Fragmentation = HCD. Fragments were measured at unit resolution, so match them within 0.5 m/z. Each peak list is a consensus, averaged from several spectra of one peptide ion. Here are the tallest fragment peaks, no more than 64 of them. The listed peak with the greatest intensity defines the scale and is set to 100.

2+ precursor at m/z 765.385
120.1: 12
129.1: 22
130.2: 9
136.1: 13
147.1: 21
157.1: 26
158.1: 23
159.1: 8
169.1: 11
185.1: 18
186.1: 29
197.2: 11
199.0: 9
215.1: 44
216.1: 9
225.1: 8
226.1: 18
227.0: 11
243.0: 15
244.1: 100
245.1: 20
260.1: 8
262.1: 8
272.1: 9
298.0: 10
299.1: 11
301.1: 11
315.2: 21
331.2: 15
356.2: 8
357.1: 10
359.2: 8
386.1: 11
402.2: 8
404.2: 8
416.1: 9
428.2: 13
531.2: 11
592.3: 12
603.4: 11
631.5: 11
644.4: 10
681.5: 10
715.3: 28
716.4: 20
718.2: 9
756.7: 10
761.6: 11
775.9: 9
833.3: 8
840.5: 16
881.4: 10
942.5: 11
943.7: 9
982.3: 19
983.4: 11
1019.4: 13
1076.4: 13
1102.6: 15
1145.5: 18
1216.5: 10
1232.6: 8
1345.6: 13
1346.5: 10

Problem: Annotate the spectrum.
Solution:
y2+: 244.1
y7+: 715.3
a2+: 157.1
y1-H2O+: 129.1
y1+: 147.1
y2-H2O+: 226.1
b2+: 185.1
y10+: 1102.6
y3+: 331.2
y12+: 1345.6
b4+: 428.2
y5+: 531.2
y9+: 942.5
b3+: 299.1
y12+ isotope: 1346.5
y6+: 644.4
y4+: 402.2

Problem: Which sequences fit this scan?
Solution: AINEC[+57.0215]NIALEASPK, probability 0.99

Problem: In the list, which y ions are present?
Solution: y1, y2, y3, y4, y5, y6, y7, y9, y10 and y12.